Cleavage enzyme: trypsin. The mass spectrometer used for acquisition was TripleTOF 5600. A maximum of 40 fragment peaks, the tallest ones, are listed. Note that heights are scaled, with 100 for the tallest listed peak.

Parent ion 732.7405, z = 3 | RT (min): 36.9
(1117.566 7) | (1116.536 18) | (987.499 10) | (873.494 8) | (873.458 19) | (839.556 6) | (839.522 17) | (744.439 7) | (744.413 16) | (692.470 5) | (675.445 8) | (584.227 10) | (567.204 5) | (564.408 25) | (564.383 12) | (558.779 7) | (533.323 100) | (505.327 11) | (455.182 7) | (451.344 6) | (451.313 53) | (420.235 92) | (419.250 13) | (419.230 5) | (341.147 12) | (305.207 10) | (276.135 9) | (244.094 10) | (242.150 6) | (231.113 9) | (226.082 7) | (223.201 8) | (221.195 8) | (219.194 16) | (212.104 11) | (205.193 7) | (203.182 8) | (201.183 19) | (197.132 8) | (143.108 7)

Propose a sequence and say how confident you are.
{"(itraq8)-DIPNENELQFQIK(itraq8)": 0.99}

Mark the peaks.
212.104 [internal PN] | 242.150 [internal LQ] | 420.235 [b1] | 451.313 [y1] | 455.182 [internal PNEN] | 505.327 [a2] | 533.323 [b2] | 564.408 [y2] | 584.227 [internal PNENE] | 744.413 [b4] | 839.522 [y4] | 873.458 [b5] | 987.499 [b6] | 1116.536 [b7]